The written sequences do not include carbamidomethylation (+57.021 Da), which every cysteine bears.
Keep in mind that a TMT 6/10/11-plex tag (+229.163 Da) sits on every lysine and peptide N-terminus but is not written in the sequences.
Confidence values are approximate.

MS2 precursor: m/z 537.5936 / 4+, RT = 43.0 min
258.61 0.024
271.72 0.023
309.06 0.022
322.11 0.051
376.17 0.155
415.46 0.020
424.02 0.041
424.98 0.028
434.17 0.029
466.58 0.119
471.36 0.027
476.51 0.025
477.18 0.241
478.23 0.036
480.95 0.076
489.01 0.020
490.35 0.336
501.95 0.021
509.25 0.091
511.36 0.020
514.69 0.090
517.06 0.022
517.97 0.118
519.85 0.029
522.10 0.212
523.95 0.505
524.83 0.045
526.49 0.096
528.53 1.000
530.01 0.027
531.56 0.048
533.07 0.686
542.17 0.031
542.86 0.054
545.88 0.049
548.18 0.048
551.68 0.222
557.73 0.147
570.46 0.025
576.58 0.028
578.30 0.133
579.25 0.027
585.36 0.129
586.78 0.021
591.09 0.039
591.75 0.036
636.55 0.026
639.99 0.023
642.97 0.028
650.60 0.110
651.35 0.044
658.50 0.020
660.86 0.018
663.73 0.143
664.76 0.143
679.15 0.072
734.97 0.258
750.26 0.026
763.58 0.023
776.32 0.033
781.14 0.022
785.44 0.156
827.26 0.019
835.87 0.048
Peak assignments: 376.17: y1 +K, 477.18: y2 +T, 578.30: y3 +T, 750.26: y5 +AT, 663.73: y10^2, 734.97: b9^2, 490.35: b9^3, 785.44: b10^2 +T, 523.95: b10^3, 557.73: b11^3 +T, 533.07: parent-18^4, 478.23: y2 isotope, 579.25: y3 isotope
Proposed peptides:
1. KFSRPLLPATTTK [99%]
Molecular formula: C91[13C]12H174N21[15N]3O24 | Mass error: +0.3 ppm | Backbone bonds with an ion: 6 of 12 | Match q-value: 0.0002 | Protein: PH and SEC7 domain-containing protein 3 (Psd3, Q2PFD7) | Residues: 903-915 | Neutral mass: 2146.345 Da

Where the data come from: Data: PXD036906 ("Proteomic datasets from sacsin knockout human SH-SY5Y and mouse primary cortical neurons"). The sample was obtained from Mus musculus. The protein sample was treated with trypsin for digestion. Fragmentation technique: CID. Fragment tolerance: 0.5 m/z.